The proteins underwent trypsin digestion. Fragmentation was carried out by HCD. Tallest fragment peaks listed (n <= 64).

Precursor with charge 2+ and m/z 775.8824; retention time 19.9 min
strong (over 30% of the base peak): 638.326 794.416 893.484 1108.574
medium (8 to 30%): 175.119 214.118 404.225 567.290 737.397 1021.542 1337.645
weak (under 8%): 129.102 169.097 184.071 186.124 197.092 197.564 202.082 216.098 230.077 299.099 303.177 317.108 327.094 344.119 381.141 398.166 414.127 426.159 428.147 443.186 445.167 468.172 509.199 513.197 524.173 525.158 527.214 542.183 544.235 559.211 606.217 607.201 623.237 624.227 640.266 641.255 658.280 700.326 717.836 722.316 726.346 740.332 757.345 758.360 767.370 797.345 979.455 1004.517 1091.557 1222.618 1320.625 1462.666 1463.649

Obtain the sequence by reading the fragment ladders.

Neutral precursor mass: 1549.750 Da, from m/z 775.8824 at charge 2+.

y ions in order from the C-terminus, measured from water plus a proton (19.018):
y1 175.119: +156.101 = R
y2 303.177: +128.058 = Q
y3 404.225: +101.048 = T
y4 567.290: +163.065 = Y
y5 638.326: +71.036 = A
y6 737.397: +99.071 = V
y7 794.416: +57.019 = G
y8 893.484: +99.068 = V
y9 1021.542: +128.058 = Q
y10 1108.574: +87.032 = S
y11 1222.618: +114.044 = N
y12 1337.645: +115.027 = maybe D
From the last y ion to the whole peptide (MH+): 213.11 = possibly G + R, or N + V

b fragments, read from the N-terminus, starting with one proton (1.007):
b2 214.118: +213.111 = possibly G + R, or N + V
b4 443.186: +229.068 = possibly D + N
b6 658.280: +215.094 = possibly N + T, or Q + S
b7 757.345: +99.065 = V

Together the steps give [213.111 Da][115.027 Da]NSQVGVAYTQR, with each open stretch written as its mass.

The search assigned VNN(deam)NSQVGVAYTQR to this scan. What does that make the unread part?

213.111 Da is VN, whose residues add up to 213.111.
115.027 Da is N(deam), whose residues add up to 115.027.
Its calculated mass is 1549.748 Da, and the precursor gives 1549.750.

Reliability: confident
Annotation: y1 175.12, int NS-18 184.07, a2 186.12, b2-17 197.09, int NS 202.08, b2 214.12, int SQ 216.10, int NN(deam) 230.08, int N(deam)NS-18 299.10, y2 303.18, int N(deam)NS 317.11, int NN(deam)N 344.12, y3 404.23, b4-17 426.16, b4 443.19, int N(deam)NSQ 445.17, b5-17 513.20, y4 567.29, y5 638.33, b6-18 640.27, b6-17 641.26, b6 658.28, y13-17^2 717.84, y13^2 726.35, y6 737.40, b7 757.35, precursor-17^2 767.37, y7 794.42, b8-17 797.35, y8 893.48, y9-17 1004.52, y9 1021.54, y10-17 1091.56, y10 1108.57, y11 1222.62, y12-17 1320.63, y12 1337.65